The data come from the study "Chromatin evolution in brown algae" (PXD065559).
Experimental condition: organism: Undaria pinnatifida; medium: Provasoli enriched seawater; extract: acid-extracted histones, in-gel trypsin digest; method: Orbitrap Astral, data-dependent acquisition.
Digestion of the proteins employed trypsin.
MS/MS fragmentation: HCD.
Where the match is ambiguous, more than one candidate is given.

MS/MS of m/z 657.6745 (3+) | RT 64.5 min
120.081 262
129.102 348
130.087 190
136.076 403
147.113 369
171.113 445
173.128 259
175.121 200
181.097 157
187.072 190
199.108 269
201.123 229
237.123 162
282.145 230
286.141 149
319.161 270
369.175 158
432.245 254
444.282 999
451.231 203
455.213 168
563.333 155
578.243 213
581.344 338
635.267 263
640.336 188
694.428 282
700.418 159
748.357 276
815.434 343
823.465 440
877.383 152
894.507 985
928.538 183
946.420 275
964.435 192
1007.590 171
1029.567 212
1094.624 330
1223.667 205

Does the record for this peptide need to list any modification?
Negative.

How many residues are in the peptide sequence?
It contains 18 residues.

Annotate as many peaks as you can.
y1 147.113
y4 444.282
y5 581.344
y6 694.428
y7 823.465
y8 894.507
y9 1007.590
y10 1094.624
y11 1223.667
b2 199.108
b5 578.243
b6 635.267
b7 748.357
b8 877.383
b9 964.435
y1-H2O 129.102
y1-NH3 130.087
y5-H2O 563.333
b2-H2O 181.097
b3-H2O 282.145
b9-H2O 946.420
a2 171.113
internal SI-CO 173.128
internal SI 201.123
internal DGL 286.141
internal AEIH 451.231
imm. Y 136.076

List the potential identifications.
PTTYDGLESIAEIHPSIK, probability 99%